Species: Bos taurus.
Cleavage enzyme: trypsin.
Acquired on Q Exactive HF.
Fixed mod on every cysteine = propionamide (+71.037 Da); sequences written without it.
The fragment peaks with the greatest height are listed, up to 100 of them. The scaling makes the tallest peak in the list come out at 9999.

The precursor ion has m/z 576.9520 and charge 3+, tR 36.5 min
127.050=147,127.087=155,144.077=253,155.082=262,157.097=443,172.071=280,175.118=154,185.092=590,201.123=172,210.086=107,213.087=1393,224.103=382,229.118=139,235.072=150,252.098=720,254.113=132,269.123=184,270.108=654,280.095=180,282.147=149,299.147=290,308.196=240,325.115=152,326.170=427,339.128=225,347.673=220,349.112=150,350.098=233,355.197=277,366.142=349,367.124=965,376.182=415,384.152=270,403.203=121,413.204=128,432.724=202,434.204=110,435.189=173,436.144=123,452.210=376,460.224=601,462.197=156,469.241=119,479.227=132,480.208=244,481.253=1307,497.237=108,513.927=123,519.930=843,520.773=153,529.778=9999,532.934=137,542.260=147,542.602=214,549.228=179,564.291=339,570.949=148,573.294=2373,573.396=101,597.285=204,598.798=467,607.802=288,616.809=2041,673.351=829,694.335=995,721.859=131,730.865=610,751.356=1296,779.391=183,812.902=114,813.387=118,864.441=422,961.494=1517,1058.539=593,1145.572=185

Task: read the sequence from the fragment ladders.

The precursor is at m/z 576.9520, its charge is 3+, and its neutral mass is 1727.834 Da.

Stepping through the y ions from the C-terminus, beginning from water plus a proton (19.018):
y1 175.118: +156.100 = R
y? 403.203: +228.085 = a gap that fits M + P, or N + N (order open)
y? 460.224: +57.021 = G
y? 597.285: +137.061 = H
y? 694.335: +97.050 = P
y? 751.356: +57.021 = G
y? 864.441: +113.085 = L/I
y? 961.494: +97.053 = P
y? 1058.539: +97.045 = P
y? 1145.572: +87.033 = S
Intact peptide (MH+) less the final y ion: 583.27 = an unread stretch

Series: b; read from: N-terminus; start: a proton (1.007):
b2 172.071: +171.064 = a gap that fits G + N (order open)
b3 269.123: +97.052 = P
b4 384.152: +115.029 = D
b5 497.237: +113.085 = L/I

From b 497.237, y 1145.572 and the neutral mass: 87.04 = S

Result: [171.064 Da]PDLSSPPLGPHG[228.085 Da]R, incomplete where a mass is shown. Any L could be I.

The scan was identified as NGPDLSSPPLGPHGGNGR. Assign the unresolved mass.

- NG: calculated 171.064, observed 171.064
- GNG: calculated 228.086, observed 228.085
The peptide's calculated mass is 1727.834 Da.

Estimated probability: 0.99
Peak annotations: 529.778 y11^2, 573.294 y12^2, 616.809 y13^2, 961.494 y10, 213.087 internal PD, 481.253 y10^2, 751.356 y8, 694.335 y7, 367.124 b4-NH3, 519.930 y16^3, 673.351 y14^2, 252.098 b3-NH3, 270.108 internal GPD, 730.865 y15^2, 460.224 y5, 1058.539 y11, 185.092 internal SP, 157.097 internal SP-CO, 326.170 internal PDL, 864.441 y9, 376.182 y8^2, 366.142 b4-H2O, 564.291 y12-H2O^2, 299.147 y6^2, 607.802 y13-H2O^2, 172.071 b2, 384.152 b4, 155.082 internal GP, 144.077 a2, 480.208 b5-NH3, 308.196 internal PPL, 347.673 y7^2, 597.285 y6, 432.724 y9^2, 1145.572 y12, 269.123 b3, 779.391 y16^2, 201.123 internal LS, 127.087 internal GP-CO, 175.118 y1, 282.147 internal SPP, 570.949 p-H2O^3, 229.118 internal DL, 479.227 b5-H2O, 721.859 y15-H2O^2, 413.204 internal PDLS, 403.203 y4, 469.241 a5, 497.237 b5